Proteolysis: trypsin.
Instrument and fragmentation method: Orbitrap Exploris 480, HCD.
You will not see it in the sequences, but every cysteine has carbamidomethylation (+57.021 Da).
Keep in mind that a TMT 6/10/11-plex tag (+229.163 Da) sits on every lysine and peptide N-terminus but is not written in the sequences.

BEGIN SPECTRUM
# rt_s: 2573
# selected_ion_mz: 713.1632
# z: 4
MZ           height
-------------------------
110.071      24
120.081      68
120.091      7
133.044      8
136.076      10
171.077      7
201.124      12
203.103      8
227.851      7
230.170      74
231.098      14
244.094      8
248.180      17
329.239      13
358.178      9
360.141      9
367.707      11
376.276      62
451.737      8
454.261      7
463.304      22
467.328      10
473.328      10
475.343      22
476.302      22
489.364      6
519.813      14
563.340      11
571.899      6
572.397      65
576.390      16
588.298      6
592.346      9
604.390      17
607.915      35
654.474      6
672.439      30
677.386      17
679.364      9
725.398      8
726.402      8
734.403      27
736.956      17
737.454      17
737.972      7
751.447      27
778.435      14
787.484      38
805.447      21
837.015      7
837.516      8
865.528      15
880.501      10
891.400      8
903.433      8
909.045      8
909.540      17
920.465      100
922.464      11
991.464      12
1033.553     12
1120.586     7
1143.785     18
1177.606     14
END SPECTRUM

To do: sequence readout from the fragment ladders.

The precursor at m/z 713.1632, charge 4+, has a neutral mass of 2848.624 Da.

y series (read from the C-terminus; start 19.018, water plus a proton):
y1 376.276: +357.258 = K(+229.16)
y2 463.304: +87.028 = S
y3 576.390: +113.086 = L/I
y? 1143.785: +567.395 = a gap, not read here
From the last y ion to the intact peptide (MH+): 1705.85 = a gap, not read here

The b ions, taken from the N-terminus, build up from a proton (1.007):
b1 329.239: +328.232 = V with the terminal +229.16
b2 476.302: +147.063 = F
b3 563.340: +87.038 = S
b4 677.386: +114.046 = N
b5 734.403: +57.017 = G
b6 805.447: +71.044 = A
b7 920.465: +115.018 = D
b8 1033.553: +113.088 = L/I
b9 1120.586: +87.033 = S
b10 1177.606: +57.020 = G

Between the cleavages of b 1177.606 and y 1143.785, by the precursor mass: 529.25 = a gap, not read here

So far the sequence reads VFSNGADLSG[gap 529.25][gap 567.395]LSK, with masses in place of the unread parts. L stands for leucine or isoleucine, which have the same mass.

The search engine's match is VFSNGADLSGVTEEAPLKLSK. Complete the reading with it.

529.25: VTEEA, 529.238 by calculation
567.395: PLK[TMT6plex], 567.395 by calculation
Calculated mass 2848.615 Da; observed 2848.624 Da.

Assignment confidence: 99%
Peak annotations: 376.276 -> y1, 463.304 -> y2, 576.390 -> y3, 467.328 -> y4²⁺, 1143.785 -> y6, 572.397 -> y6²⁺, 607.915 -> y7²⁺, 672.439 -> y8²⁺, 736.956 -> y9²⁺, 787.484 -> y10²⁺, 837.015 -> y11²⁺, 865.528 -> y12²⁺, 909.045 -> y13²⁺, 329.239 -> b1, 476.302 -> b2, 563.340 -> b3, 677.386 -> b4, 734.403 -> b5, 805.447 -> b6, 920.465 -> b7, 1033.553 -> b8, 1120.586 -> b9, 1177.606 -> b10, 903.433 -> b7-NH3, 201.124 -> LS internal, 203.103 -> TE-CO internal, 231.098 -> TE internal, 244.094 -> GAD internal, 360.141 -> TEE internal, 120.081 -> immonium F, 230.170 -> whole tag, 737.454 -> y9²⁺ iso1, 837.516 -> y11²⁺ iso1, 909.540 -> y13²⁺ iso1